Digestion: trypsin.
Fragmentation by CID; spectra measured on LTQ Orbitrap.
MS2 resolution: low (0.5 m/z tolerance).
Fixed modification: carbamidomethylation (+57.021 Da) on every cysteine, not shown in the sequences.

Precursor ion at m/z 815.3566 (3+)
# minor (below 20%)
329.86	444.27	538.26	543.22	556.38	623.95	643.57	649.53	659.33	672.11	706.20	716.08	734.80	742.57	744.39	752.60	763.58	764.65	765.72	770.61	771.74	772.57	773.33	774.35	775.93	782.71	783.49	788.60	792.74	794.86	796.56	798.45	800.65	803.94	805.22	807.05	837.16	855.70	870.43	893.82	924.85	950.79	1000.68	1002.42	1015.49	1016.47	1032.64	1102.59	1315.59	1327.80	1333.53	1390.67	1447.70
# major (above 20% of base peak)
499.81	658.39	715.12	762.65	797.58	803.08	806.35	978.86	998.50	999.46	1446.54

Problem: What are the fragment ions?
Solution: {"y5": 658.39, "y5++": 329.86, "y6": 773.33, "y8": 998.50, "y8++": 499.81, "y9++": 556.38, "y11++": 643.57, "y12++": 672.11, "b5": 444.27, "b10": 1015.49, "b11": 1102.59, "b13++": 623.95, "b14": 1333.53, "b15": 1446.54, "b14-H2O": 1315.59, "b15-H2O++ or y13++": 715.12, "y6 iso1": 774.35, "y8 iso1": 999.46, "b10 iso1": 1016.47, "b15 iso1": 1447.70}

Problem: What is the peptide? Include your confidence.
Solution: GEEGASQEQVSGSSLPQDPECPR (0.99)